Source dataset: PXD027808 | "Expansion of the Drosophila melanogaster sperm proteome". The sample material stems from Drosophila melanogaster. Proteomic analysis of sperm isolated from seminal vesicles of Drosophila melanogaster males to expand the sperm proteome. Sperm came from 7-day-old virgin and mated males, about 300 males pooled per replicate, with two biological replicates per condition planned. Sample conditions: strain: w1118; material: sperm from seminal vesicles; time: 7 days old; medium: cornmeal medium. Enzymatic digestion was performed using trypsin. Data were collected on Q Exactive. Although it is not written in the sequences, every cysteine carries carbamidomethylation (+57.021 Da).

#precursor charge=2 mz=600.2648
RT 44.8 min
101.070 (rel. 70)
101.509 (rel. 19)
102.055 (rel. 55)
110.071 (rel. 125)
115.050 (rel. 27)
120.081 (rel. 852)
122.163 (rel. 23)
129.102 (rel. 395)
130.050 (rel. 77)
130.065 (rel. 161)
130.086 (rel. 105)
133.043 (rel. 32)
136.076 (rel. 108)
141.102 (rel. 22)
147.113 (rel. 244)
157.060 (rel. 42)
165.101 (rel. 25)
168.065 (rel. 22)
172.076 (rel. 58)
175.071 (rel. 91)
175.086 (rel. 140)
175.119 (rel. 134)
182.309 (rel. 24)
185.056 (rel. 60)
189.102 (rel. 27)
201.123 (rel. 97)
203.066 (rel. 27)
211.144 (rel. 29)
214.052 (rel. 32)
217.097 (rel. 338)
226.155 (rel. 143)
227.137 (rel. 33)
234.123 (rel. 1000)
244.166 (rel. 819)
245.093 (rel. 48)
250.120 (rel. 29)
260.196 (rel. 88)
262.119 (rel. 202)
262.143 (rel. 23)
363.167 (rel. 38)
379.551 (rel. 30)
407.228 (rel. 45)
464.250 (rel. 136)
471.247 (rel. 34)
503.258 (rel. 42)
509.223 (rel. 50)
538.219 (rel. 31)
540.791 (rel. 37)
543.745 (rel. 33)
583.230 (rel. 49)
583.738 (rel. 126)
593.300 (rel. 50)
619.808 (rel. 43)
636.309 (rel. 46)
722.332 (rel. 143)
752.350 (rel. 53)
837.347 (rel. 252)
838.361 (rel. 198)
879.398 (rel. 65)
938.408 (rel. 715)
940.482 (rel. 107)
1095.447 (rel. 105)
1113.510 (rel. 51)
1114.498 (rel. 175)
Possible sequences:
1. NFTDEEGYPK (confident, 99%)
PTMs: none | Monoisotopic mass: 1198.5142 Da | Error: +0.7 ppm | Cleavages seen: 8 of 9 | Precursor neutral mass: 1198.515 Da | Order taken from the database: N1-F2
Ion assignments:
234.123  a2
120.081  imm. F
244.166  y2
938.408  y8
129.102  y1-H2O
147.113  y1
262.119  b2
226.155  y2-H2O
722.332  y6
464.250  y4
136.076  imm. Y
130.086  y1-NH3
102.055  imm. E
593.300  y5
245.093  b2-NH3
407.228  y3
363.167  b3
227.137  y2-NH3